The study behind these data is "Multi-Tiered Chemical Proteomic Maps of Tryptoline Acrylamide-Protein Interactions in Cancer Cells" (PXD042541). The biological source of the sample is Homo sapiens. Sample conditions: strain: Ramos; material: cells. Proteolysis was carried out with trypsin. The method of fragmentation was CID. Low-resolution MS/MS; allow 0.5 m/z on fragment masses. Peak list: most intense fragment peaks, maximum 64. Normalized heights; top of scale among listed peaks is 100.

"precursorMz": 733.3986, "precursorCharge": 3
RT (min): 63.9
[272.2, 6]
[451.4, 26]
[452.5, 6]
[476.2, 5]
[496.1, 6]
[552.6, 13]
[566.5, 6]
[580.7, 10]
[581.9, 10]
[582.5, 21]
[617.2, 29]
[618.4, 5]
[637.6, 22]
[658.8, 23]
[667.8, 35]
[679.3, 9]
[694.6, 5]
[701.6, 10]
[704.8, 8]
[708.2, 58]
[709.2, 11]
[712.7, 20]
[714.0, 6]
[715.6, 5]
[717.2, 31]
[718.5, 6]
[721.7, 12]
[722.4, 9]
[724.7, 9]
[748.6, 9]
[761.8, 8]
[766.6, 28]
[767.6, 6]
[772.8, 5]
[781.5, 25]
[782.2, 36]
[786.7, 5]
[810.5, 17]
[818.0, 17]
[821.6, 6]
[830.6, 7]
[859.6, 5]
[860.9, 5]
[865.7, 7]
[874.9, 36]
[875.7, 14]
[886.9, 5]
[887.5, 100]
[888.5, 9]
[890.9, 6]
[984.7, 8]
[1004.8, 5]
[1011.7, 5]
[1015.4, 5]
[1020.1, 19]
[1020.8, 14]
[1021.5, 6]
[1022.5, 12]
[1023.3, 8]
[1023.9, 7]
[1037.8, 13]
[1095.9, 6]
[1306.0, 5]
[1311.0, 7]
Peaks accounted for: 451.4 = y_1 +K[TMTpro]; 580.7 = y_2 +E; 637.6 = y_3 +G; 766.6 = y_4 +E; 1095.9 = y_7 +ETV; 830.6 = b_5; 496.1 = b_6++ +C[Carbamidomethyl]; 552.6 = b_7++ +L; 617.2 = b_8++ +E; 667.8 = b_9++ +T; 717.2 = b_10++ +V; 781.5 = b_11++ +E; 874.9 = b_13++ +GE; 748.6 = y_4-H2O; 708.2 = b_10-H2O++; 767.6 = y_4 isotope
Candidates, best first:
#1 [TMTpro]-FHAIGC[Carbamidomethyl]LETVEGEK[TMTpro] | firm, 99%
Mods: a TMTpro tag on the N-terminus, carbamidomethylation on C6 and a TMTpro tag on K14
Elemental formula: C85[13C]14H158N20[15N]4O29S
Calculated monoisotopic mass: 2197.1698 Da
Intensity explained: 39%
Bond coverage: 9 of 13
Protein: TNF receptor-associated factor 2 (TRAF2, Q12933)
Location: 218-231